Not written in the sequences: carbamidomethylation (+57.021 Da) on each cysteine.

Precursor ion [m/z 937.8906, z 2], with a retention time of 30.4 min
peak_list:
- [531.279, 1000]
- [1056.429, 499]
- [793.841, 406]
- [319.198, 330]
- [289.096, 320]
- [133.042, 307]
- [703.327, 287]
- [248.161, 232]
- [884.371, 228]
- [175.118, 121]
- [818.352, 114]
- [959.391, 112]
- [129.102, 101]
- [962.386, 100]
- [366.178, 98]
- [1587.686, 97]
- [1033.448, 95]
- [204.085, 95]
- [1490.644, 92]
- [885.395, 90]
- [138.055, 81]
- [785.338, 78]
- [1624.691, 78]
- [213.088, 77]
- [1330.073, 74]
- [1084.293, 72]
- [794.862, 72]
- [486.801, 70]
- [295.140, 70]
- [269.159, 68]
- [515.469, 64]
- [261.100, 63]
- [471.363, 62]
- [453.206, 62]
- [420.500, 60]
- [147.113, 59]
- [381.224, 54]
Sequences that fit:
1) AGCPPGNSTAGSN(deam)GDPDATK (prob. 90%)
Modifications: deamidation on N13; Elemental formula: C73H115N23O33S; Theoretical neutral mass: 1873.7748 Da; Precursor mass error: -4.4 ppm; Share of listed intensity explained: 62%; Bond coverage: 8 of 19; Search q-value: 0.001; Measured neutral mass: 1873.767 Da; Order not fixed by the main ion series: A1-C3, P4-T9, A10-S12, G14-D15, P16-D17
Matched peaks:
| m/z | ion |
|---|---|
| 147.113 | y1+ +K |
| 248.161 | y2+ +T |
| 319.198 | y3+ +A |
| 531.279 | y5+ +PD |
| 703.327 | y7+ +GD |
| 818.352 | y8+ +N(deam) |
| 1033.448 | y11+ +AGS |
| 793.841 | y17++ |
| 289.096 | b3+ +AGC |
| 129.102 | y1-H2O+ |
| 785.338 | y17-NH3++ |
| 261.100 | a3+ |
| 213.088 | internal-DP |
| 366.178 | internal-PPGN |
| 453.206 | internal-PPGNS |
| 133.042 | immonium C(cam) |

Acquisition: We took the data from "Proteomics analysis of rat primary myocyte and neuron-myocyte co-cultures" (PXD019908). This one is from Rattus norvegicus. Digestion: trypsin. The peptides were measured on Q Exactive.